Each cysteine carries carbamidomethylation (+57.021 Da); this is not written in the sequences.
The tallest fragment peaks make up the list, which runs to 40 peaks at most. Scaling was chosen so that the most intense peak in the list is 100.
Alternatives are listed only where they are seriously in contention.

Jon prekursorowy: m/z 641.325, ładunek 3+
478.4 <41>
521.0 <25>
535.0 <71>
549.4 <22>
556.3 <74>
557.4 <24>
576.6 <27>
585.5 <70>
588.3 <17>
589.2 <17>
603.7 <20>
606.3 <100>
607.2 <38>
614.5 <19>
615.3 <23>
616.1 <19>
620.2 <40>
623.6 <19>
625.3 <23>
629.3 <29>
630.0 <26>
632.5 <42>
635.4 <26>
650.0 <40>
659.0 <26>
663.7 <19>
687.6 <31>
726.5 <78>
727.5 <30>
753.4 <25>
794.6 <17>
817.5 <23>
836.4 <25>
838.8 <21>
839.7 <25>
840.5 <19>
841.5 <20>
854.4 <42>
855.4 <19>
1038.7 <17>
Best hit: YGADHVAQIITFGTMAAR (prob. 90%)
PTMs: none
Chemical formula: C85H132N24O25S
Calculated mass: 1920.9516 Da
Explained intensity: 53%
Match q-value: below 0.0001
Measured neutral mass: 1920.953 Da
Order taken from the database: Y1-I9, T14-A16, A17-R18
Fragment annotation: [(549.4, "y5"), (606.3, "y6"), (753.4, "y7"), (854.4, "y8"), (478.4, "b9(2+)"), (535.0, "b10(2+)"), (585.5, "b11(2+)"), (659.0, "b12(2+)"), (687.6, "b13(2+)"), (838.8, "b16(2+)"), (588.3, "y6-H2O"), (836.4, "y8-H2O"), (625.3, "b6-H2O"), (650.0, "b12-H2O(2+)"), (794.6, "b15-H2O(2+)"), (615.3, "a6"), (635.4, "p-H2O(3+)"), (607.2, "y6 isotope"), (855.4, "y8 isotope")]

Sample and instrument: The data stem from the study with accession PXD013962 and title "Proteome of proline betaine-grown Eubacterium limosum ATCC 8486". The material is from Eubacterium limosum. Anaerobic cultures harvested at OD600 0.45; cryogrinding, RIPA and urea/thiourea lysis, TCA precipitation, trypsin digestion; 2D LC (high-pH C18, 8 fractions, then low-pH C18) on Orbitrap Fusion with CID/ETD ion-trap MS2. Conditions of this sample: strain: ATCC 8486; material: cells; medium: defined medium with 50 mM proline betaine; treatment: growth substrate proline betaine. Digestion of the proteins employed trypsin. Instrument of acquisition: Orbitrap Fusion. Fragment m/z values are accurate only to about 0.5.